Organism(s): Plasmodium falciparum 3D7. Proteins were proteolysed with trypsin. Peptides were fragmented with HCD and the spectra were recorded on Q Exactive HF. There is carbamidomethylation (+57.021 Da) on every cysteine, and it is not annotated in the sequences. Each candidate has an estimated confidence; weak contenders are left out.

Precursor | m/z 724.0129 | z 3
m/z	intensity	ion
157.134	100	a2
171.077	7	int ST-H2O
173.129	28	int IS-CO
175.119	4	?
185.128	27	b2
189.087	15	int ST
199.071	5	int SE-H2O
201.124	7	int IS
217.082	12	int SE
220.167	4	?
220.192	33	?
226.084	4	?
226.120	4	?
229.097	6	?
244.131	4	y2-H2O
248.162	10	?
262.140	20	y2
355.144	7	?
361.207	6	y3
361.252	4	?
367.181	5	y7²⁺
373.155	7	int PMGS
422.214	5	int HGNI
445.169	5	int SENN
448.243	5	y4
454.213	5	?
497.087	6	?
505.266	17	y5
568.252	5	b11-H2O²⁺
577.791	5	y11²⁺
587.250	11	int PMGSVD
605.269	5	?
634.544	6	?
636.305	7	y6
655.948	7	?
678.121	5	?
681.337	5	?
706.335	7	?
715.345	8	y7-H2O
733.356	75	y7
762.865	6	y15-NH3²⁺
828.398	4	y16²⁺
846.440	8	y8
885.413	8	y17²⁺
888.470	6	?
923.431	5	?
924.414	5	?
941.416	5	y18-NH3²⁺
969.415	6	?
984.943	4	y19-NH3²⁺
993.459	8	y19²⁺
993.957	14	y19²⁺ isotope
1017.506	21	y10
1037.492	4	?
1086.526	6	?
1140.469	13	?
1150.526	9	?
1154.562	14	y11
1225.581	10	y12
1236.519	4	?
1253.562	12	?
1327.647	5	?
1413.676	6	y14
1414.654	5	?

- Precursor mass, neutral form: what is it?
  2169.017 Da, which is the difference m/z − 1.00728 multiplied by 3.

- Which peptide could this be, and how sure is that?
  {"AISENNQSTAHGNIPMGSVDK": 0.99}

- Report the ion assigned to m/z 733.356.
  The ion at m/z 733.356 is y7, corresponding to the last 7 residues (PMGSVDK), charge 1+.

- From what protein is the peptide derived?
  Transcription factor with AP2 domain(S) (PF3D7_0212100, O96201), residues 514 to 534.

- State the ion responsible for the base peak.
  Peak m/z 157.134 -> a2: the first 2 residues (AI), charge 1+, minus CO.

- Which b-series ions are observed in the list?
  b2.